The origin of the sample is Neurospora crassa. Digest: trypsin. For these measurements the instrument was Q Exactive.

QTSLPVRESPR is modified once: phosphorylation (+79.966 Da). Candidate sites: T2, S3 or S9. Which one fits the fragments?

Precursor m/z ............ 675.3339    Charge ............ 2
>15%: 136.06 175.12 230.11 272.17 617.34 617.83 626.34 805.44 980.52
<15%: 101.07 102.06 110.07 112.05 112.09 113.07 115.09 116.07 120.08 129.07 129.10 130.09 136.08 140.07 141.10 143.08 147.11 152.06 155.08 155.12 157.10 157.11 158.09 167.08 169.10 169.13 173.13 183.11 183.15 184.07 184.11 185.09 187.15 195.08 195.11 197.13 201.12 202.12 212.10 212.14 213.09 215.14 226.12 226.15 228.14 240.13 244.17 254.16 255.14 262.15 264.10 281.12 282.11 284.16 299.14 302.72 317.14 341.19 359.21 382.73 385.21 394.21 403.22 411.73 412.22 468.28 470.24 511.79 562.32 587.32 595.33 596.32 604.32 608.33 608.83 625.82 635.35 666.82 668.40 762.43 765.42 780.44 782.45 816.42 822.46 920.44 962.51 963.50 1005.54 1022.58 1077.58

Take b3 at 317.14, b7 at 782.45 and y7 at 920.44: this evidence fits S9 and not S3. b2 at 230.11, b7 at 782.45 and y7 at 920.44 can be explained by S9 but not by T2. Site assignment: S9 (QTSLPVRES[Phospho]PR).

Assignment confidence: 0.99
Assigned peaks: y1 (175.12), y2 (272.17), y7 (920.44), b2 (230.11), b3 (317.14), b6 (626.34), b7 (782.45), y1-H2O (157.11), y1-NH3 (158.09), y2-H2O (254.16), y2-NH3 (255.14), y3-H3PO4 (341.19), y4-H3PO4 (470.24), y7-H3PO4 (822.46), y7-H3PO4++ (411.73), y8-H3PO4++ (468.28), y9-H3PO4 (1022.58), y9-H3PO4++ (511.79), y10-H3PO4++ (562.32), b2-H2O (212.10), b2-NH3 (213.09), b3-H2O (299.14), b4-H2O (412.22), b6-H2O (608.33), b7-NH3 (765.42), b9-H3PO4 (980.52), b10-H3PO4 (1077.58), a1 (101.07), a2 (202.12), parent-NH3++ (666.82), internal PV-CO (169.13), internal SL-CO (173.13), internal SL-H2O (183.11), internal PV (197.13), internal SL (201.12), imm E (102.06), imm R-NH3 (112.09)